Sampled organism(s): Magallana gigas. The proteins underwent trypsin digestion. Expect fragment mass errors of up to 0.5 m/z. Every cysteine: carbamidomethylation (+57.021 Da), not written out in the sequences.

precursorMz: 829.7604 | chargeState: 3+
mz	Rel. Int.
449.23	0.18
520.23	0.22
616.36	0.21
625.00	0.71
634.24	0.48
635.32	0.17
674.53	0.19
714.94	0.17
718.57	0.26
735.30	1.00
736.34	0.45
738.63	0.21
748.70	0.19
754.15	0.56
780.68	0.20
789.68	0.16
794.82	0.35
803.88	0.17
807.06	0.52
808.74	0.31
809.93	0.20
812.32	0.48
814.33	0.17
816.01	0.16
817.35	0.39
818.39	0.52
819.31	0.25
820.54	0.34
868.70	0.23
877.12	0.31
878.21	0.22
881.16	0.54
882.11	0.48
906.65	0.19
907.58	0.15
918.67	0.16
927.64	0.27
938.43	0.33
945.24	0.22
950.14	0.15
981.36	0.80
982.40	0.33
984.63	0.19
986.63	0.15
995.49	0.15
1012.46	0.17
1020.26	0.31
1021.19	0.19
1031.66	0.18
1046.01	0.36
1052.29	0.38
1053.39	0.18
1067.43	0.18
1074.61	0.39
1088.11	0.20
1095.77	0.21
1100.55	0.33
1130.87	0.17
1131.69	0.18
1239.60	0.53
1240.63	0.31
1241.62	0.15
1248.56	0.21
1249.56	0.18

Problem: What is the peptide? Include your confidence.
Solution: LLQDEEGNLKVPVAFVTNACNR [firm]

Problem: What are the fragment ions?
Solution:
m/z 735.30: y6
m/z 981.36: y8
m/z 625.00: y11 2+
m/z 754.15: b14 2+
m/z 1239.60: b11
m/z 634.24: y5
m/z 736.34: y6 13C
m/z 794.82: y14 2+
m/z 1100.55: b20 2+
m/z 982.40: y8 13C
m/z 1020.26: b19 2+
m/z 877.12: b16 2+
m/z 1240.63: b11 13C
m/z 927.64: b17 2+
m/z 718.57: b13 2+
m/z 520.23: y4
m/z 945.24: y17 2+
m/z 1248.56: y11
m/z 738.63: y13 2+
m/z 984.63: b18 2+
m/z 674.53: y12 2+
m/z 1067.43: y19 2+
m/z 449.23: y3
m/z 1249.56: y11 13C
m/z 635.32: y5 13C
m/z 1130.87: y20 2+
m/z 1012.46: b9
m/z 918.67: b17-H2O 2+

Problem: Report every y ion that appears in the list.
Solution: y3, y4, y5, y6, y8, y11, y12, y13, y14, y17, y19 and y20.

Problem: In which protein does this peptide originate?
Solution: Cat eye syndrome critical region protein 5 (CGI_10027078, K1RR36), residues 67 to 88 (not unique: other genes encoding it, 1).